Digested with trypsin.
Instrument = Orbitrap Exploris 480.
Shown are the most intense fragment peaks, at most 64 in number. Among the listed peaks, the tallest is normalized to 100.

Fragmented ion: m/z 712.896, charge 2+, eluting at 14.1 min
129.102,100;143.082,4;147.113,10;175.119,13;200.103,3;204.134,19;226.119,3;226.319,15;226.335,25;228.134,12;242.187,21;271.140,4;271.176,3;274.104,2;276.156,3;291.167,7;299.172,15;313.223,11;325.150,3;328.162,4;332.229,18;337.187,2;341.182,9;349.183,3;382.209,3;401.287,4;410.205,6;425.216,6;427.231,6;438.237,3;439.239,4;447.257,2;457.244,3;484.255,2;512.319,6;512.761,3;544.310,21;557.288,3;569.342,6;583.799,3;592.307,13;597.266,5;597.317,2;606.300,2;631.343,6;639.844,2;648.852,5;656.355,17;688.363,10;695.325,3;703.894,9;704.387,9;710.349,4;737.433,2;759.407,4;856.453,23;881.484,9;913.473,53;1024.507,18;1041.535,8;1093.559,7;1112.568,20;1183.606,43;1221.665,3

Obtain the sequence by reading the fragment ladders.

Precursor at m/z 712.896 and 2+, hence neutral mass 1423.777 Da.

Reading the y ions from the C-terminus, with water plus a proton (19.018) as the start:
y1 147.113: +128.095 = K
y2 204.134: +57.021 = G
y3 332.229: +128.095 = K
y4 447.257: +115.028 = D
y5 544.310: +97.053 = P
y6 631.343: +87.033 = S
y7 688.363: +57.020 = G
y8 759.407: +71.044 = A
y9 856.453: +97.046 = P
y10 913.473: +57.020 = G
y11 1041.535: +128.062 = Q
y12 1112.568: +71.033 = A
y13 1183.606: +71.038 = A
From the final y ion to the whole peptide (MH+): 241.18 = perhaps K + L/I (order unknown)

From the N-terminus, the b series, with one proton (1.007) as its origin:
b2 242.187: +241.180 = perhaps K + L/I (order unknown)
b3 313.223: +71.036 = A
b5 512.319: +199.096 = perhaps A + Q (order unknown)
b6 569.342: +57.023 = G
b8 737.433: +168.091 = perhaps A + P (order unknown)
b10 881.484: +144.051 = perhaps G + S (order unknown)
b12 1093.559: +212.075 = perhaps D + P (order unknown)
b13 1221.665: +128.106 = K
Beyond the last b ion, up to the whole peptide (MH+, less water): 185.11 = perhaps G + K (order unknown)

Together the steps give <gap 241.180>AAQGPAGSPDKGK, with each open stretch written as its mass.

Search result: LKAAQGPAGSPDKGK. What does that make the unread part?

241.180 = LK (calculated 241.179)
Whole peptide: calculated 1423.778 Da, measured 1423.777.

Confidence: firm
Explained peaks:
129.102 → y1-H2O+
143.082 → int. AA
147.113 → y1+
200.103 → int. AQ
204.134 → y2+
226.119 → int. GPA
242.187 → b2+
271.140 → int. AAQ
271.176 → int. KAA
313.223 → b3+
328.162 → int. AAQG
332.229 → y3+
341.182 → int. PDK
410.205 → int. PAGSP
447.257 → y4+
457.244 → y10++
512.319 → b5+
512.761 → y11-NH3++
544.310 → y5+
569.342 → b6+
583.799 → y13-NH3++
592.307 → y13++
631.343 → y6+
639.844 → b14++
656.355 → y14++
688.363 → y7+
703.894 → prec-H2O++
704.387 → prec-NH3++
737.433 → b8+
759.407 → y8+
856.453 → y9+
881.484 → b10+
913.473 → y10+
1024.507 → y11-NH3+
1041.535 → y11+
1093.559 → b12+
1112.568 → y12+
1183.606 → y13+
1221.665 → b13+